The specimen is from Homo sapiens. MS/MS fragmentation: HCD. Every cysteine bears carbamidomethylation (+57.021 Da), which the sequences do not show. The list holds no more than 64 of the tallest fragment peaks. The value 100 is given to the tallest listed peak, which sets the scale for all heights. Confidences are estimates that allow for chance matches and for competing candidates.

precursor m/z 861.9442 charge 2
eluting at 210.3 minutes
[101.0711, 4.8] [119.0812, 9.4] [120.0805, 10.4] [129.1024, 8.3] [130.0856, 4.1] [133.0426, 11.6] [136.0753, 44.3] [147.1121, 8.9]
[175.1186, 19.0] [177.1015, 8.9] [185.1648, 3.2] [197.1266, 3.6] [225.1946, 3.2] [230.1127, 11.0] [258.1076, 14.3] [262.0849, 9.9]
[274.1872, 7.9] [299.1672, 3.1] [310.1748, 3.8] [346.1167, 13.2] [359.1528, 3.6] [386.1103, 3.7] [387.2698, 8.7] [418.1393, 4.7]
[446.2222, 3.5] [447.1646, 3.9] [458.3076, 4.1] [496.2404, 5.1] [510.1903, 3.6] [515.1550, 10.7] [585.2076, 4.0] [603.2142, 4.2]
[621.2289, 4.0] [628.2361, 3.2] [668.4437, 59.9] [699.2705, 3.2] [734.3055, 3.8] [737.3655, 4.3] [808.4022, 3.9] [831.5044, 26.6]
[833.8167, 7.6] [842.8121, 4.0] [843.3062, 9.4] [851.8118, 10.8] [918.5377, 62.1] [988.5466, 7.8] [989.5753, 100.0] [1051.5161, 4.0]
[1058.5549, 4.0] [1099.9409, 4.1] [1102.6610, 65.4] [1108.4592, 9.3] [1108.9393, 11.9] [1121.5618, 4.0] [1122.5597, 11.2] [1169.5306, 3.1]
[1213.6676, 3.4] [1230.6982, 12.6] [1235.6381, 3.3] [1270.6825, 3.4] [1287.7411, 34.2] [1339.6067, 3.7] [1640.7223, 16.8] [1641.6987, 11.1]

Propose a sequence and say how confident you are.
* SSTCGQLASYPLALVR - 98%

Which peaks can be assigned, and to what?
101.07 is immonium Q; 133.04 is immonium C(cam); 136.08 is immonium Y; 175.12 is y1+; 258.11 is b3-H2O+; 262.08 is internal-TC; 274.19 is y2+; 346.12 is internal-CGQ; 387.27 is y3+; 418.14 is b4-H2O+; 447.16 is internal-TCGQ; 458.31 is y4+; 603.21 is b6-H2O+; 621.23 is b6+; 668.44 is y6+; 734.31 is b7+; 831.50 is y7+; 918.54 is y8+; 989.58 is y9+; 1102.66 is y10+; 1287.74 is y12+